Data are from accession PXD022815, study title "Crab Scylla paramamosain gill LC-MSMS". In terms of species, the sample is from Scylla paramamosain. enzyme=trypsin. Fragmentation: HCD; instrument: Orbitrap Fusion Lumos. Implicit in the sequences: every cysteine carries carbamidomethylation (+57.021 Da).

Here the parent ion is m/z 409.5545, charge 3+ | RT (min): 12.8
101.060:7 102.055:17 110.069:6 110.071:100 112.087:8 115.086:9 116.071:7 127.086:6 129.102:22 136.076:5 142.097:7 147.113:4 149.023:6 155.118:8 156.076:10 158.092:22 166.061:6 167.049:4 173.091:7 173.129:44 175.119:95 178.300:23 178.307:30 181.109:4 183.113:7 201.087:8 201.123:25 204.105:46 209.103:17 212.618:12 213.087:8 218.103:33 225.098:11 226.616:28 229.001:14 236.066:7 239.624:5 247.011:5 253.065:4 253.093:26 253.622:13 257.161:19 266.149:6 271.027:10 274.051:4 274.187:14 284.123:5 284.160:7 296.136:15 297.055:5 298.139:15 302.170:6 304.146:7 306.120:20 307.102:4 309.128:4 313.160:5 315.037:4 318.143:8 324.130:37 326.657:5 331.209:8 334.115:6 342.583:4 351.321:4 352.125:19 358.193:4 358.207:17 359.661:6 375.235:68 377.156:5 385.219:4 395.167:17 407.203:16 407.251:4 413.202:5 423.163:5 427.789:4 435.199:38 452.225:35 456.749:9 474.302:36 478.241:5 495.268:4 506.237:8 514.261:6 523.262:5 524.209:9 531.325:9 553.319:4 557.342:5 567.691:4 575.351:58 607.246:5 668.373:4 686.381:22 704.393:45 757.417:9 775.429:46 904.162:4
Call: KADHAETVTVR - 99%
Monoisotopic mass: 1225.6415 Da; Precursor error: +0.1 ppm; Explained intensity: 67%; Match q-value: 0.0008; Peptide ends: one end was not made by the enzyme; Order not shown by the fragments: K1-A2
Marked peaks:
| m/z | ion |
|---|---|
| 102.055 | E immonium |
| 110.071 | H immonium |
| 112.087 | R-NH3 immonium |
| 158.092 | y1-NH3 |
| 173.091 | int. AE-CO |
| 173.129 | int. TV-CO |
| 175.119 | y1 |
| 181.109 | int. HA-CO |
| 183.113 | b2-NH3 |
| 201.087 | int. AE |
| 201.123 | int. TV |
| 209.103 | int. HA |
| 218.103 | b4-NH3^2 |
| 225.098 | int. DH-CO |
| 226.616 | b4^2 |
| 253.093 | int. DH |
| 253.622 | b5-NH3^2 |
| 257.161 | y2-NH3 |
| 274.187 | y2 |
| 284.160 | int. TVT-H2O |
| 298.139 | b3-NH3 |
| 302.170 | int. TVT |
| 318.143 | b6-NH3^2 |
| 324.130 | int. ADH |
| 326.657 | b6^2 |
| 358.207 | y3-NH3 |
| 375.235 | y3 |
| 395.167 | int. ADHA |
| 435.199 | b4-NH3 |
| 452.225 | b4 |
| 456.749 | y8^2 |
| 474.302 | y4 |
| 495.268 | a5 |
| 506.237 | b5-NH3 |
| 514.261 | y9^2 |
| 523.262 | b5 |
| 557.342 | y5-H2O |
| 575.351 | y5 |
| 686.381 | y6-H2O |
| 704.393 | y6 |
| 757.417 | y7-H2O |
| 775.429 | y7 |